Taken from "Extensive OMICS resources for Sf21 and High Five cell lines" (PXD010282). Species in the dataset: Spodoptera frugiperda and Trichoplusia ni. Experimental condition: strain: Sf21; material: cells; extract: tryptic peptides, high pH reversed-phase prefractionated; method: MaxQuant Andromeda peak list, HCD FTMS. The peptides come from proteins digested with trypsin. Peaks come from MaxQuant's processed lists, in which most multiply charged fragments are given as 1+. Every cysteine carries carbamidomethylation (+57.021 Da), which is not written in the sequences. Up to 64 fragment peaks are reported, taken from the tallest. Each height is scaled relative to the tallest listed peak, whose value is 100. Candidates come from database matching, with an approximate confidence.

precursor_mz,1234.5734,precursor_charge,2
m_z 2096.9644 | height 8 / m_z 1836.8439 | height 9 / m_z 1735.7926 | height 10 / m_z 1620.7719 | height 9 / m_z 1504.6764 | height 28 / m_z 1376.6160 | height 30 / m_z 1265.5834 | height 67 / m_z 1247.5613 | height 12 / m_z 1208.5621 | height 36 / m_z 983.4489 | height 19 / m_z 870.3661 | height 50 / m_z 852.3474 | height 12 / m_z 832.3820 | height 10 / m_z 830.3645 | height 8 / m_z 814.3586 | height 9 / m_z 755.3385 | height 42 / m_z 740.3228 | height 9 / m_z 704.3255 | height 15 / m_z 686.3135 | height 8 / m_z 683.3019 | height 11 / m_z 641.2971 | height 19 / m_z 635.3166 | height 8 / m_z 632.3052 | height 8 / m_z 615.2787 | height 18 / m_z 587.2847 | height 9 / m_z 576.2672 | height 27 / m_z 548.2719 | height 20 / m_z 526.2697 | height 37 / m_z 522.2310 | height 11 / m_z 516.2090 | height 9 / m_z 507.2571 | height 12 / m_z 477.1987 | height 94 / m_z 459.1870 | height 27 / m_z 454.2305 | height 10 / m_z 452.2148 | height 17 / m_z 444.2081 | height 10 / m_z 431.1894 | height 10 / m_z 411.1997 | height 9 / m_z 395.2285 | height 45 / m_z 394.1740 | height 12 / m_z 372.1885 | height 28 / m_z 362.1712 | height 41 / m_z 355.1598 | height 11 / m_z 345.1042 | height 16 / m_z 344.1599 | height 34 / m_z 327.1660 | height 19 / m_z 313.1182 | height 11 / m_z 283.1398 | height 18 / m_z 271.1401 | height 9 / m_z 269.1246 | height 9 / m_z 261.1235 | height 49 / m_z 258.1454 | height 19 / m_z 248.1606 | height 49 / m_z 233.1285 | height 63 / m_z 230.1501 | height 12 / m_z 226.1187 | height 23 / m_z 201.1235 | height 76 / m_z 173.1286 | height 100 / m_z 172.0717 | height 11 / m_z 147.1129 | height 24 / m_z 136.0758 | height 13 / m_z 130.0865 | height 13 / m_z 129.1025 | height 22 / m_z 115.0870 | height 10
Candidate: TVGNPYTDVQQGPQIDNDMFTK
Match probability: 0.99
PTMs: none
Chemical formula: C106H162N28O38S
Backbone bonds with an ion: 16 of 21
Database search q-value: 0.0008
Matched peaks: y1 at 147.1129 | y2 at 248.1606 | y3 at 395.2285 | y4 at 526.2697 | y5 at 641.2971 | y6 at 755.3385 | y7 at 870.3661 | y8 at 983.4489 | y10 at 1208.5621 | y11 at 1265.5834 | y14 at 1620.7719 | y15 at 1735.7926 | y16 at 1836.8439 | y18 at 2096.9644 | b2 at 201.1235 | b3 at 258.1454 | b4 at 372.1885 | b6 at 632.3052 | y1-H2O at 129.1025 | y1-NH3 at 130.0865 | y12-NH3 at 1376.6160 | y13-NH3 at 1504.6764 | b4-NH3 at 355.1598 | b5-NH3 at 452.2148 | b6-NH3 at 615.2787 | b8-H2O at 830.3645 | a2 at 173.1286 | a3 at 230.1501 | int(GN) at 172.0717 | int(PQ) at 226.1187 | int(PY-CO) at 233.1285 | int(PY) at 261.1235 | int(GNP) at 269.1246 | int(VGN) at 271.1401 | int(QGP) at 283.1398 | int(PYT-H2O) at 344.1599 | int(DND) at 345.1042 | int(PYT) at 362.1712 | int(QQGP) at 411.1997 | int(TDVQ) at 444.2081 | int(PQID) at 454.2305 | int(PYTD) at 477.1987 | int(PYTDV) at 576.2672 | int(PQIDND) at 683.3019 | int(PYTDVQ) at 704.3255 | Y immonium at 136.0758